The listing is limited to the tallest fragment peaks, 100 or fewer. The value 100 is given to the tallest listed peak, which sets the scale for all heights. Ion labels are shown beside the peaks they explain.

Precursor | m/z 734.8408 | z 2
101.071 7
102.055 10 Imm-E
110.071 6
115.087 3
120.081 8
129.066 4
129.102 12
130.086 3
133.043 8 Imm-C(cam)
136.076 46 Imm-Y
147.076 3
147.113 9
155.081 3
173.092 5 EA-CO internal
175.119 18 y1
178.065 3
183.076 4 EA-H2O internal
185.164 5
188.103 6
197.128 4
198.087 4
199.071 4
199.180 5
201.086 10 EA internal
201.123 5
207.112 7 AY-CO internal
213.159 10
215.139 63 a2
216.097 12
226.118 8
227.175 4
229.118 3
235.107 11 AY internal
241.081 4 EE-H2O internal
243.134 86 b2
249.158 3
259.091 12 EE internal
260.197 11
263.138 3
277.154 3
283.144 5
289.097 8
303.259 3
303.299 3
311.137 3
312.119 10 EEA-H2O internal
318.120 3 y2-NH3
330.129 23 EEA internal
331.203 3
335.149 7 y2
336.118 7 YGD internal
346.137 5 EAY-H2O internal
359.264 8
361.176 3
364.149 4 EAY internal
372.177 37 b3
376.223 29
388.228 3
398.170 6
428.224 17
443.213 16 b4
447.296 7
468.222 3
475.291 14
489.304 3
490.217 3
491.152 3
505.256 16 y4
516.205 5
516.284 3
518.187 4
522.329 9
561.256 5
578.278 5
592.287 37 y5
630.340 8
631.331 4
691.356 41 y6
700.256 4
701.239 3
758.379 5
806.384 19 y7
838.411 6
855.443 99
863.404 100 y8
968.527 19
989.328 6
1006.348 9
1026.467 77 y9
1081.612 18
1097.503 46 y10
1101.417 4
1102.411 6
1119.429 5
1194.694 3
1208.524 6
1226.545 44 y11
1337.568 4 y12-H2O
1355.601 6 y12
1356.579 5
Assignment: IEEAYGDVSGLC(+57.02)R (99%)
PTMs: carbamidomethylation on C12; Chemical formula: C61H97N17O23S; Calculated monoisotopic mass: 1467.6664 Da; Precursor mass error: +0.4 ppm; Intensity explained: 60%; Bond coverage: 11 of 12; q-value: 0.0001; Protein match: Plasma membrane calcium-transporting ATPase 3 (ATP2B3, Q16720); Neutral mass: 1467.667 Da; Stretches of unproven order: G10-L11

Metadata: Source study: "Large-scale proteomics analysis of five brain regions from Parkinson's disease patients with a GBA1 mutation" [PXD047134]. The material is from Homo sapiens. Recorded for this sample: material: brain tissue; clinical group: idiopathic Parkinson's disease. Cleavage enzyme: trypsin. Acquisition: HCD on Q Exactive HF.